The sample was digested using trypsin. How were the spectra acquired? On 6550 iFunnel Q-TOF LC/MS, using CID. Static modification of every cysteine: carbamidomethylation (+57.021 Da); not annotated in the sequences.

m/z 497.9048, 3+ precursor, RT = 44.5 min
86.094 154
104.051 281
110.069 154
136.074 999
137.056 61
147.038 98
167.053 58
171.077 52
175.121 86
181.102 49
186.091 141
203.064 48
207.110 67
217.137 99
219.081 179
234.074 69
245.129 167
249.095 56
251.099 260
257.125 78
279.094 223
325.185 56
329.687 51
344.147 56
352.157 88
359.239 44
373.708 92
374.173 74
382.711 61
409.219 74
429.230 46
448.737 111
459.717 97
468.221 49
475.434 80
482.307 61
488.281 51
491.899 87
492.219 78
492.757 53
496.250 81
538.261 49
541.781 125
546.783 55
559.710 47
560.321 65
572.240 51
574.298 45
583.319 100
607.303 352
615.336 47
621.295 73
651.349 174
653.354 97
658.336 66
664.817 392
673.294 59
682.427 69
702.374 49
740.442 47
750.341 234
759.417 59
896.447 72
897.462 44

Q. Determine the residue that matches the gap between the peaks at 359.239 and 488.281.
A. With a residue mass of 129.043, glutamate (E) matches the gap of 129.042.

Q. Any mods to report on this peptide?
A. No.

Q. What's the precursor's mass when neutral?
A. It comes to 1490.693 Da, via (m/z − 1.00728) × 3.

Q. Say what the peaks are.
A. 175.121 (y1 +R); 359.239 (y3 +LA); 488.281 (y4 +E); 896.447 (y8); 448.737 (y8(2+)); 541.781 (y10(2+) +SV); 607.303 (y11(2+) +M); 664.817 (y12(2+) +D); 279.094 (b2 +YD); 251.099 (a2); 491.899 (precursor-H2O(3+)); 492.219 (precursor-NH3(3+)); 219.081 (int(MS)); 86.094 (L/I immonium); 104.051 (M immonium); 110.069 (H immonium); 136.074 (Y immonium)

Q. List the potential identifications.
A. {"YDMSVHEAAELAR": "99%"}

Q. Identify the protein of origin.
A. Proteasome subunit beta (L484_005460, W9S0E7, Morus notabilis), residues 200 to 212.

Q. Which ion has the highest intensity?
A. Ion: Y immonium. m/z: 136.074. Corresponds to the immonium ion of tyrosine.

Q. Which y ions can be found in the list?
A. y1, y3, y4, y8, y10, y11 and y12.